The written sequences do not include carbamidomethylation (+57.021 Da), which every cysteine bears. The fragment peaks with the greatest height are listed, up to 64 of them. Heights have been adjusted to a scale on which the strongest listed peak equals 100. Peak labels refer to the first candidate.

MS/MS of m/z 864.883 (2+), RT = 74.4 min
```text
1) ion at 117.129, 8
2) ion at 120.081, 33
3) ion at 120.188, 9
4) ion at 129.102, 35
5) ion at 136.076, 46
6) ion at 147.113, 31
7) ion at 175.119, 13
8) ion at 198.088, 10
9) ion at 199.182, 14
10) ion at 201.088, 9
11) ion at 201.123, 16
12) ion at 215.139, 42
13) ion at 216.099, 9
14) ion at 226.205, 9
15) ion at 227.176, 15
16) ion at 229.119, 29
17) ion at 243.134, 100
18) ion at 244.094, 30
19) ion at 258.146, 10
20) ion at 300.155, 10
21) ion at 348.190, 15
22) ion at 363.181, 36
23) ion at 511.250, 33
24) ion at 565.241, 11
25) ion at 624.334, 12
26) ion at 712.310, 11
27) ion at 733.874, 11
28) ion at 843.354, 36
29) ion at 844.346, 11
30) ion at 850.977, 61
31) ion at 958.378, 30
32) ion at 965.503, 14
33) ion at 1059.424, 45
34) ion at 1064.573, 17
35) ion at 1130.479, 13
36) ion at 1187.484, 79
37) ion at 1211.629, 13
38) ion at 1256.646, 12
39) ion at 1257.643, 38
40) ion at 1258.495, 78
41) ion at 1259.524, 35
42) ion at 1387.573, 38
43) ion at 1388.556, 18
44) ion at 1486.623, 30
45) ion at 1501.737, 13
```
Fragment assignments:
ion	m/z
imm. F	120.081
y1+	175.119
internal EA	201.088
internal EV-CO	201.123
a2+	215.139
internal EV	229.119
b2+	243.134
internal VEA	300.155
y3+	363.181
y5+	565.241
y6+	712.310
y7+	843.354
y8+	958.378
y9+	1059.424
y11+	1187.484
y13+	1387.573
y14+	1486.623
Rank 1: IEVEAGATDMFSDMGR
Certainty: 99%
Elemental formula: C71H113N19O27S2 | Share of listed intensity explained: 48% | Bonds covered: 10 of 15 | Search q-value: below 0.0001 | Source protein: RNA helicase (A0A3Q7HCY8) | Organism: Solanum lycopersicum | Stretches of unproven order: I1-E2, E4-A5, G6-A7, S12-D13, M14-G15

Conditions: Sample origin: Solanum lycopersicum. Recorded for this sample: strain: Micro-Tom; material: stamens from 10 mm floral buds. Protease for the digest: trypsin. Tandem mass spectra were obtained on Q Exactive.